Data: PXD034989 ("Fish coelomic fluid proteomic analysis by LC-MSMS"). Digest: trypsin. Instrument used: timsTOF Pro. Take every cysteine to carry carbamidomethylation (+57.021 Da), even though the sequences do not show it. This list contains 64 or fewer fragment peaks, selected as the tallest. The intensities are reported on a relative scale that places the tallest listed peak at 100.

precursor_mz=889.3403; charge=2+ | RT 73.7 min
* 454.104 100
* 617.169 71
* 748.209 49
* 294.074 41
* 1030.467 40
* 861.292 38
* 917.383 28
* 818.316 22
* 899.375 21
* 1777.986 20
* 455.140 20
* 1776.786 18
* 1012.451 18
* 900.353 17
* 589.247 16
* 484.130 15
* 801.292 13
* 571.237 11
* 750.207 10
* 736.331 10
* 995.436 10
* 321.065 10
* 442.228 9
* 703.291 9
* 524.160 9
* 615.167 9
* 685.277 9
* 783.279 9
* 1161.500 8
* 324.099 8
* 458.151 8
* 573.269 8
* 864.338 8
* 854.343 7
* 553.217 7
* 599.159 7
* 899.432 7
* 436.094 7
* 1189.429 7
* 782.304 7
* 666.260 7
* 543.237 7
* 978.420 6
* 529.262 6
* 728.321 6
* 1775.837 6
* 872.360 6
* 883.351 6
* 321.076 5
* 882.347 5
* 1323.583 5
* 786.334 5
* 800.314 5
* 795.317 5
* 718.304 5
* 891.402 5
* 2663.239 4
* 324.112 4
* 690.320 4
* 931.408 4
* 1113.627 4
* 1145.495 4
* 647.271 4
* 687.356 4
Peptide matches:
1. GDDTSLNDVIMYCCD - 99%
PTMs: only the fixed ones
Chemical formula: C70H108N18O30S3
Theoretical neutral mass: 1776.6641 Da
Precursor error: +1.1 ppm
Intensity explained: 70%
Bonds covered: 8 of 14
Precursor neutral mass: 1776.666 Da
Order taken from the database: G1-L6, C14-D15
Ion assignments:
294.074	y2
324.099	internal YC
436.094	y3-H2O
442.228	internal LNDV
454.104	y3
455.140	internal MYC
458.151	b5-H2O
484.130	internal YCC
571.237	b6-H2O
589.247	b6
599.159	y4-H2O
615.167	internal MYCC
617.169	y4
685.277	b7-H2O
703.291	b7
748.209	y5
801.292	b8-NH3
818.316	b8
861.292	y6
899.375	b9-H2O
900.353	b9-NH3
917.383	b9
1012.451	b10-H2O
1030.467	b10
1161.500	b11
1189.429	y9